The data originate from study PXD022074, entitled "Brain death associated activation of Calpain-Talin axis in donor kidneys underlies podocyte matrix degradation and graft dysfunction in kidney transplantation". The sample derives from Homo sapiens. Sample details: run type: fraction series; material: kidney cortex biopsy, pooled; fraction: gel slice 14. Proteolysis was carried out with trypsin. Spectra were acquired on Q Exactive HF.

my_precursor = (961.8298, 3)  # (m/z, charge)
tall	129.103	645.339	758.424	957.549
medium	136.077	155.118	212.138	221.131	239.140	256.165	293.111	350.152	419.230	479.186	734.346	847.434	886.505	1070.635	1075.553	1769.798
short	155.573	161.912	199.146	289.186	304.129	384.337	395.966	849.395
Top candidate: [+26.0157]-TKYWELIYEDSMDLIAKLPC[+57.0215]VAAK
Match confidence: outside chance, 35%
Also possible: anything else [favoured, 65%]
Observed mass: 2882.468 Da
Fragment annotation: 129.103 (y1-H2O); 136.077 (Y immonium); 239.140 (b2-NH3); 256.165 (b2); 289.186 (y3); 293.111 (internal YE); 419.230 (b3); 645.339 (y6); 734.346 (b5); 758.424 (y7); 847.434 (b6); 886.505 (y8); 957.549 (y9); 1070.635 (y10); 1075.553 (y19++)